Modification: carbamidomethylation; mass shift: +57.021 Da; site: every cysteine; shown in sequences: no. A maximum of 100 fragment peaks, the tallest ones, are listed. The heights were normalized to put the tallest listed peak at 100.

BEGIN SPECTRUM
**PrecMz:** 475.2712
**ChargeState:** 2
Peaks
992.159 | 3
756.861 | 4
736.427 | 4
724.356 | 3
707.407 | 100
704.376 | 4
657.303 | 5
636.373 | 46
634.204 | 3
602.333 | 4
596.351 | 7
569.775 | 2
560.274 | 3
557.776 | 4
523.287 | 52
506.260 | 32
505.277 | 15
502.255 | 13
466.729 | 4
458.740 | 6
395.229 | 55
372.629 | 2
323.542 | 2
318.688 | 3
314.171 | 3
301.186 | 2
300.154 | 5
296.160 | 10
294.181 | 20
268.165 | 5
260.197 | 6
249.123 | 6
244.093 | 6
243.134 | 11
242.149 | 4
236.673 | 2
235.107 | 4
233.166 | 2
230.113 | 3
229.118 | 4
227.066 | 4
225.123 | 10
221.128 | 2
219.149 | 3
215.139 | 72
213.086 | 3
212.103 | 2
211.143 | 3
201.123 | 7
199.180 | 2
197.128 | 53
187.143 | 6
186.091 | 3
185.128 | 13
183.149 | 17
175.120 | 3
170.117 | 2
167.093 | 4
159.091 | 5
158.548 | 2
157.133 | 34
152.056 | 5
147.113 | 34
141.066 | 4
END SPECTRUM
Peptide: ELALQTFK
Est. probability: 99%
Modifications: none
Chemical formula: C44H72N10O13
Theoretical neutral mass: 948.5280 Da
Explained intensity: 69%
Bond coverage: 6 of 7
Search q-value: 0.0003
Taxon: Caenorhabditis elegans
Neutral mass: 948.528 Da
Residues whose order the peaks leave open: E1-L2
Marked peaks:
147.11 y1
294.18 y2
395.23 y3
523.29 y4
636.37 y5
318.69 y5(2+)
707.41 y6
243.13 b2
314.17 b3
505.28 y4-H2O
506.26 y4-NH3
225.12 b2-H2O
296.16 b3-H2O
215.14 a2
157.13 internal-LA-CO
185.13 internal-LA
212.10 internal-QT-H2O
221.13 internal-TF-CO
230.11 internal-QT
242.15 internal-LQ
249.12 internal-TF

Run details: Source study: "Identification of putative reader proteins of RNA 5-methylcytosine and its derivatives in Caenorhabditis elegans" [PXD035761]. Sample from Caenorhabditis elegans. The sample: material: whole worm lysate, RNA bait pulldown; time: gravid adult; medium: NGM plates with E. coli HB101. Peptides were produced with trypsin as the protease. The instrument was Q Exactive. These are deconvoluted peaks, so an ion of higher charge, the precursor included, can appear at its 1+ m/z.